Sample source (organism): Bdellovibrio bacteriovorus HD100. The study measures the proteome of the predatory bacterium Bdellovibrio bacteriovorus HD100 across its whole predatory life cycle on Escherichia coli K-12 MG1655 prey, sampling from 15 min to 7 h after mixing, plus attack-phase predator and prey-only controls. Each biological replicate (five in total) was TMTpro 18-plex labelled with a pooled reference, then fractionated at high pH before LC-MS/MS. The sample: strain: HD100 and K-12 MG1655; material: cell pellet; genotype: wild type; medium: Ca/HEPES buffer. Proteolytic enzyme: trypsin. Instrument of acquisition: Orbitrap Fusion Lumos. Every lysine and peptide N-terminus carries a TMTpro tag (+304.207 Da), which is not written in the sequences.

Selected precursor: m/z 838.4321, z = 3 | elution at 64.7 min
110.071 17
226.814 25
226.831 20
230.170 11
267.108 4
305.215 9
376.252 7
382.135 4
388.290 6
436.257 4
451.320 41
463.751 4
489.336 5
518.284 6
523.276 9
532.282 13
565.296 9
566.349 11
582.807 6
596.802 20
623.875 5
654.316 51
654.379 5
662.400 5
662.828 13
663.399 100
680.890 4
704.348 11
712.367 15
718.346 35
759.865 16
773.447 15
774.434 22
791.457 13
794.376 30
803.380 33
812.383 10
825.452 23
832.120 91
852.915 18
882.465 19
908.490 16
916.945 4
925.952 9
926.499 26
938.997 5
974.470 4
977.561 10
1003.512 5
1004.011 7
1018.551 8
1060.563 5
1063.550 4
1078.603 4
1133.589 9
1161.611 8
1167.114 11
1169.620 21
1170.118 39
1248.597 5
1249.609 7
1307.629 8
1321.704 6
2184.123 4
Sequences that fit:
1. MEFLTHEDQTSVQPDK, probability 0.99
Formula: C97[13C]14H175N23[15N]4O36S
Monoisotopic mass: 2512.2765 Da
Explained intensity: 59%
Backbone bonds with an ion: 15 of 15
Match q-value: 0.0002
From protein: Lipoprotein (Bd1892, Q6MLW1)
Location: 216-231
Protein's organism: Bdellovibrio bacteriovorus
Stretches of unproven order: none
Fragment ions: 110.071 is immonium H, 267.108 is internal HE, 305.215 is tag ion, 382.135 is internal HED, 436.257 is b1, 451.320 is y1, 523.276 is b6-18(2+), 532.282 is b6(2+), 565.296 is b2, 566.349 is y2, 596.802 is b7(2+), 654.316 is b8(2+), 663.399 is y3, 712.367 is b3, 718.346 is b9(2+), 759.865 is b10-18(2+), 773.447 is y4-18, 774.434 is y4-17, 791.457 is y4, 803.380 is b11-18(2+), 812.383 is b11(2+), 825.452 is b4, 852.915 is b12-18(2+), 908.490 is b5-18, 916.945 is b13-18(2+), 925.952 is b13(2+), 926.499 is b5, 974.470 is b14(2+), 977.561 is y6, 1063.550 is b6, 1078.603 is y7, 1307.629 is b8, 1321.704 is y9